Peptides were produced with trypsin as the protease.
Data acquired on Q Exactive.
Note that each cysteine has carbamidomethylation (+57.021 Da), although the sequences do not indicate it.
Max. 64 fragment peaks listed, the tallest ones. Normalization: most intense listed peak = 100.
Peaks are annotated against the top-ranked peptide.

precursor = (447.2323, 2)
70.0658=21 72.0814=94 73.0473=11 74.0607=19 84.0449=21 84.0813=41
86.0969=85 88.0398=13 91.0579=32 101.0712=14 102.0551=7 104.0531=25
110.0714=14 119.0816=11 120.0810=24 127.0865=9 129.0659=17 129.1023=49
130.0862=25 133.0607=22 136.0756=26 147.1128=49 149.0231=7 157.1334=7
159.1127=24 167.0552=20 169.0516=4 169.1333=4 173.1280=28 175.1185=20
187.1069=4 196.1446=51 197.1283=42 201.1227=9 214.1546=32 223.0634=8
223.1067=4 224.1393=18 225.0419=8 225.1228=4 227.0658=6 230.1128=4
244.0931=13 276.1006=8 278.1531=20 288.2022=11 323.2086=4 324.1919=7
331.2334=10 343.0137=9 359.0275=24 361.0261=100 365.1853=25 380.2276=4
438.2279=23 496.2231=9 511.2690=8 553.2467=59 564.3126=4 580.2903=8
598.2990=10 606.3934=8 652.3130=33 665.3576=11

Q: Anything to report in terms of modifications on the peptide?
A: No, none to report.

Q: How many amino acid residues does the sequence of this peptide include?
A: Its length is 8 residues.

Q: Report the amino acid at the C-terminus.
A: Lysine, written K.

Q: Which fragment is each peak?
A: 72.0814 (imm. V) | 86.0969 (imm. L/I) | 553.2467 (y5) | 129.1023 (y1-H2O) | 147.1128 (y1) | 84.0813 (imm. K-NH3) | 652.3130 (y6) | 214.1546 (a2) | 130.0862 (y1-NH3) | 365.1853 (y3) | 104.0531 (imm. M) | 438.2279 (precursor-H2O^2+) | 84.0449 (imm. Q-NH3) | 278.1531 (y2) | 224.1393 (b2-H2O) | 101.0712 (a1) | 598.2990 (b6-H2O) | 496.2231 (y4) | 276.1006 (int(GMS)) | 511.2690 (b5-H2O) | 324.1919 (b3-NH3) | 380.2276 (b4-H2O) | 323.2086 (b3-H2O) | 225.1228 (b2-NH3)

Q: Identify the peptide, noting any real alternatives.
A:
- QIVGMSMK (very strong, 99%)